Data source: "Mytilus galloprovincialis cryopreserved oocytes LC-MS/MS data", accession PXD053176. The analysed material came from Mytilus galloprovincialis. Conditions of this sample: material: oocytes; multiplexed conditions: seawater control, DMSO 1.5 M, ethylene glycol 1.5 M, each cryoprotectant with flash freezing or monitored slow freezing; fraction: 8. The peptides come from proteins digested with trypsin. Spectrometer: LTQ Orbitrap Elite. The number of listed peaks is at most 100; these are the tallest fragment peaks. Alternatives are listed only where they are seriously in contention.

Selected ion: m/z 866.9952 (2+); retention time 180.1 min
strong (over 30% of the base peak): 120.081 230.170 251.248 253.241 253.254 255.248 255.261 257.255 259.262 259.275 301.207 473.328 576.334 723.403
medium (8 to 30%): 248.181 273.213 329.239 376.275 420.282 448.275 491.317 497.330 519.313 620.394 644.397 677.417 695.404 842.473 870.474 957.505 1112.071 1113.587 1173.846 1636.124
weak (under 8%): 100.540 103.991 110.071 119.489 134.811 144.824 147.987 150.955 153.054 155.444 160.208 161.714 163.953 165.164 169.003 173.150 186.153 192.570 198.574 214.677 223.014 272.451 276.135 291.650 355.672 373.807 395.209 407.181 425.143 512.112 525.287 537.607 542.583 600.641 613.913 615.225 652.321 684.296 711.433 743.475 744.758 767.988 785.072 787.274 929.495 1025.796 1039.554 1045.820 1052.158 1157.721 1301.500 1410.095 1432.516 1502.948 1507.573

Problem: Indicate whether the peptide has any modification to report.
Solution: Yes, it bears a TMT 6/10/11-plex tag on the N-terminus and a TMT 6/10/11-plex tag on K12.

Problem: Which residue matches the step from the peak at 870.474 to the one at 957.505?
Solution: That is a gap of 87.031, so it matches serine (S) (residue mass 87.032).

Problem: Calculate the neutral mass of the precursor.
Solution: 1731.976 Da, which is the difference m/z − 1.00728 multiplied by 2.

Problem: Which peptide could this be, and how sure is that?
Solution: {"(tmt)-AFAGFFSVGFPK(tmt)": "99%"}

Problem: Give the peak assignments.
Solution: 230.170 -> whole tag, 473.328 -> y2, 723.403 -> b5, 301.207 -> b1, 120.081 -> imm(F), 576.334 -> b4, 448.275 -> b2, 957.505 -> b7, 695.404 -> a5, 519.313 -> b3, 420.282 -> a2, 1113.587 -> b9, 376.275 -> y1, 273.213 -> a1, 870.474 -> b6, 491.317 -> a3, 677.417 -> y4, 620.394 -> y3, 842.473 -> a6, 276.135 -> internal FAG

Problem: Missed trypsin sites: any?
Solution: Missed cleavages: none.